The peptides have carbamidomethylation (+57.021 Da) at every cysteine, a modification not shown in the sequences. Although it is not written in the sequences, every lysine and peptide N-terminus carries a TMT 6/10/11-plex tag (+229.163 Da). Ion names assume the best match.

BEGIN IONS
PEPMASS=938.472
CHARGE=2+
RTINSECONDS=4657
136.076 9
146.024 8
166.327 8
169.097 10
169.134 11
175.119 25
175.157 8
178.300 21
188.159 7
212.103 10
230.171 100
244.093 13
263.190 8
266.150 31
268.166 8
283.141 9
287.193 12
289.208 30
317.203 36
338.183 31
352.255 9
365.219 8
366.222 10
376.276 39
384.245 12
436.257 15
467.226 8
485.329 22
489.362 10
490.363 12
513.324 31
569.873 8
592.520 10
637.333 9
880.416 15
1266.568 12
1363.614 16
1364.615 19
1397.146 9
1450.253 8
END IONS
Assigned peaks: 175.12: y1 +R | 338.18: y2 +Y | 467.23: y3 +E | 637.33: y5 +LG | 880.42: y8 +GGE | 1266.57: y12 | 1363.61: y13 +P | 317.20: b1 +S | 513.32: b3 +PV | 289.21: a1 | 485.33: a3 | 244.09: internal EGG | 268.17: internal VPA | 365.22: internal PVPA | 136.08: Imm-Y | 230.17: intact tag | 1364.62: y13 isotope
Assignment: SPVPAGEEGGELGEYR (firm)
Elemental formula: C78[13C]4H127N20[15N]O29
Explained intensity: 58%
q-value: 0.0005

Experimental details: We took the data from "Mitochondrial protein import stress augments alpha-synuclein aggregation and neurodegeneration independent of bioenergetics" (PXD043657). This sample is of Mus musculus origin. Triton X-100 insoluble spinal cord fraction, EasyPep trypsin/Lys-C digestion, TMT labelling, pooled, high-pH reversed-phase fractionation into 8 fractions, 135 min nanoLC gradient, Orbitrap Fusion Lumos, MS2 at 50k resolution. Sample conditions: material: spinal cord, Triton X-100 insoluble fraction; extract: 0.5% Triton X-100 insoluble fraction. Cleaved with trypsin. Mass spectrometer used: Orbitrap Fusion Lumos.